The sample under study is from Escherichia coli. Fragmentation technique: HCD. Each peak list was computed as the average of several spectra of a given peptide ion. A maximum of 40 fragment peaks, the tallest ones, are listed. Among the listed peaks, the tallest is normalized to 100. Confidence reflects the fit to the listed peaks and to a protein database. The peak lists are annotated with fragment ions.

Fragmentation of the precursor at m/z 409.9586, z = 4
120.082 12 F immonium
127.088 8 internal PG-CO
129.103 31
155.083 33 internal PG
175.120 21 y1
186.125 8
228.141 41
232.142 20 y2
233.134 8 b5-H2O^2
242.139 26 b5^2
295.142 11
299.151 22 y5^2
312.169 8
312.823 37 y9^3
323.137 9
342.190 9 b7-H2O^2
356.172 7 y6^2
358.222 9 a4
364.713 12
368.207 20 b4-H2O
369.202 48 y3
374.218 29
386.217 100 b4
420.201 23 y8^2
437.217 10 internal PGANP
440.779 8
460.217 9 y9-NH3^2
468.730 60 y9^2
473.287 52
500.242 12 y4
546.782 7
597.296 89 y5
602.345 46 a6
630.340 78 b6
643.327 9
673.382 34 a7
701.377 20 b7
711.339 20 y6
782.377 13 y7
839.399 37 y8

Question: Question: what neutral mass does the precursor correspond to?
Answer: The neutral mass is 1635.805 Da, from (m/z − 1.00728) × 4.

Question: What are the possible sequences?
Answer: RAGTPFAPGANPMHGR (confidence 0.99)